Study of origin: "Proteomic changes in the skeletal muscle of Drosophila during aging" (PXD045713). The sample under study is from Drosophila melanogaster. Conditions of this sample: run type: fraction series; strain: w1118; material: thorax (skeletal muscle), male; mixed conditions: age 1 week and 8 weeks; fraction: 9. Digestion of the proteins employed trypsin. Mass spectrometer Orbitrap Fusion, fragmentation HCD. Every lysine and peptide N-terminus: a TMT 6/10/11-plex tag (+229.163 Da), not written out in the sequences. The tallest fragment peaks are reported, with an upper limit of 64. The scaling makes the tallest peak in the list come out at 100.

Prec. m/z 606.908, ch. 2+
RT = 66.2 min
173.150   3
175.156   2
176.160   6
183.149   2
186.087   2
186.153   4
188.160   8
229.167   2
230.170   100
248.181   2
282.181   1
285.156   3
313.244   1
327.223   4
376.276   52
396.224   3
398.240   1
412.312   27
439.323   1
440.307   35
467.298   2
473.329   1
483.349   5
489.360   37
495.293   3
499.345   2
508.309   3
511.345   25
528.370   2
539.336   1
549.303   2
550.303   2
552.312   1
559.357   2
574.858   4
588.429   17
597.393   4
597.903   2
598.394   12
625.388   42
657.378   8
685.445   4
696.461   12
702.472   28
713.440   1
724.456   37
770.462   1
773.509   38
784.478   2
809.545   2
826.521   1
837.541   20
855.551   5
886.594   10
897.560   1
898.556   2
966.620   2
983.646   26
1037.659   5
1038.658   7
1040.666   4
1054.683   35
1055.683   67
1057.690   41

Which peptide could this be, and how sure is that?
PIANVIK
Posterior probability: 0.85
Lower-ranked matches: none

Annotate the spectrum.
- 186.087: int(AN)
- 230.170: tag ion
- 285.156: int(ANV)
- 327.223: b1
- 376.276: y1
- 398.240: int(IANV)
- 412.312: a2
- 440.307: b2
- 483.349: a3
- 489.360: y2
- 511.345: b3
- 588.429: y3
- 597.393: a4
- 597.903: p-18^2
- 598.394: p-17^2
- 625.388: b4
- 685.445: y4-17
- 696.461: a5
- 702.472: y4
- 724.456: b5
- 773.509: y5
- 809.545: a6
- 837.541: b6
- 886.594: y6

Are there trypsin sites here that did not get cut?
No site was missed.